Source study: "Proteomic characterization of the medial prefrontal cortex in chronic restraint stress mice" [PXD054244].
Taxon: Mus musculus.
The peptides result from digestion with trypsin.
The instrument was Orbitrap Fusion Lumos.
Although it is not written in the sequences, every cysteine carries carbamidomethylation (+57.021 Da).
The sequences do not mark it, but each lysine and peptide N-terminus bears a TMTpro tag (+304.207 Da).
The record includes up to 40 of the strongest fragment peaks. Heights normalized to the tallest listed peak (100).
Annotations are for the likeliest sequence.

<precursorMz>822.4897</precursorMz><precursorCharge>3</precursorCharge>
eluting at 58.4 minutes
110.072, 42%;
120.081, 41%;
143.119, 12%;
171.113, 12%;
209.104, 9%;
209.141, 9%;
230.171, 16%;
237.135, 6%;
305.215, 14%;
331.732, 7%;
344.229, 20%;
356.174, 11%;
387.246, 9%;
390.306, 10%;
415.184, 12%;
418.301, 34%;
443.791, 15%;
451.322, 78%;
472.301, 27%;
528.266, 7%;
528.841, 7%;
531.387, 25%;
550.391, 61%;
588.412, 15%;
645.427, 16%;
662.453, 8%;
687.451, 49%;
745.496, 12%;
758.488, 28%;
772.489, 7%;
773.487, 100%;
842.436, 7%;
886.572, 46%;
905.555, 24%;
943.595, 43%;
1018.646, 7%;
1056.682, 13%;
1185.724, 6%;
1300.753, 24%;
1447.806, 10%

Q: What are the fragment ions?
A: 451.32 y1; 550.39 y2; 687.45 y3; 344.23 y3^2; 758.49 y4; 905.56 y5; 1018.65 y6; 418.30 b1; 531.39 b2; 588.41 b3; 645.43 b4; 773.49 b5; 886.57 b6; 943.60 b7; 1056.68 b8; 1185.72 b9; 1300.75 b10; 1447.81 b11; 390.31 a1; 745.50 a5; 143.12 int LG-CO; 171.11 int LG; 209.10 int AH; 209.14 int HV-CO; 237.14 int HV; 356.17 int FAH; 415.18 int GLED; 110.07 imm. H; 120.08 imm. F; 305.22 tag ion

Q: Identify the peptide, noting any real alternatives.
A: LLGGQIGLEDFIFAHVK, firm, 98%

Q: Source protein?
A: PDZ domain-containing protein GIPC1 (Gipc1, Q9Z0G0), residues 112 to 128; it is shared, with other genes numbering 1.

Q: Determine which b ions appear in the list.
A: b1, b2, b3, b4, b5, b6, b7, b8, b9, b10 and b11.